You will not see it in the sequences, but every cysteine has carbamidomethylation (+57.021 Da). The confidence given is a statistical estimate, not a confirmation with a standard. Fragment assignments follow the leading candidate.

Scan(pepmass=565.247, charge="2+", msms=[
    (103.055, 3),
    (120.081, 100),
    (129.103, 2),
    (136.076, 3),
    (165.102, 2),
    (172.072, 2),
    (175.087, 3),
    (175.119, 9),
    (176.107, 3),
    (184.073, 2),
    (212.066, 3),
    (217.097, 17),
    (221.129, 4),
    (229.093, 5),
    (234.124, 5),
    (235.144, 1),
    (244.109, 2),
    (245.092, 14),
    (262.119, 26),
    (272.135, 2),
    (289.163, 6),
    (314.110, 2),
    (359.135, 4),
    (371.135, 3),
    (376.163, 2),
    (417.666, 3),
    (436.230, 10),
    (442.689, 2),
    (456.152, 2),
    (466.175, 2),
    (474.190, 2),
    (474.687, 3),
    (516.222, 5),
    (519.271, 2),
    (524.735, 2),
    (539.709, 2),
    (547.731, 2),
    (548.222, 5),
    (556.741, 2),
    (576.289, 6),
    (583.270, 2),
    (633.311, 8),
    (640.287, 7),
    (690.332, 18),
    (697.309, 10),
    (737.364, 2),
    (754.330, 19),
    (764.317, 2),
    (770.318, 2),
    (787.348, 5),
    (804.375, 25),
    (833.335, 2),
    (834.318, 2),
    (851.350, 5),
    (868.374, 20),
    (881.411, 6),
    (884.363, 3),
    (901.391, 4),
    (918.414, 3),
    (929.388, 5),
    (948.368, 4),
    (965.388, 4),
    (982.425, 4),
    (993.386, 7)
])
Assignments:
120.081 Imm-F
172.072 NG internal
175.119 y1
229.093 NN internal
234.124 a2
244.109 b2-H2O
245.092 b2-NH3
262.119 b2
272.135 y2-NH3
289.163 y2
359.135 b3-NH3
376.163 b3
436.230 y3
466.175 GM(ox)FN internal
519.271 y4-CH4SO
576.289 y5-CH4SO
583.270 y4
633.311 y6-CH4SO
640.287 y5
690.332 y7-CH4SO
697.309 y6
754.330 y7
804.375 y8-CH4SO
851.350 y8-NH3
868.374 y8
918.414 y9-CH4SO
965.388 y9-NH3
982.425 y9
Candidates:
- FNNGGGM(ox)FNR (high)
Mods: oxidation on M7; Elemental formula: C47H68N16O15S; Backbone bonds with an ion: 9 of 9; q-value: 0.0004; From protein: Gram-negative porin family protein (C7S16_4440, A0AAW9CL64); Location: 91-100; Neutral mass: 1128.479 Da; Residues the ladder does not order: none

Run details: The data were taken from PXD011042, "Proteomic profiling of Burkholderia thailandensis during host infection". Species listed for the study: Homo sapiens and Burkholderia thailandensis. Sample conditions: extract: total lysate (input); fraction: gel band 10. Protease used: trypsin. These spectra were measured on Q Exactive.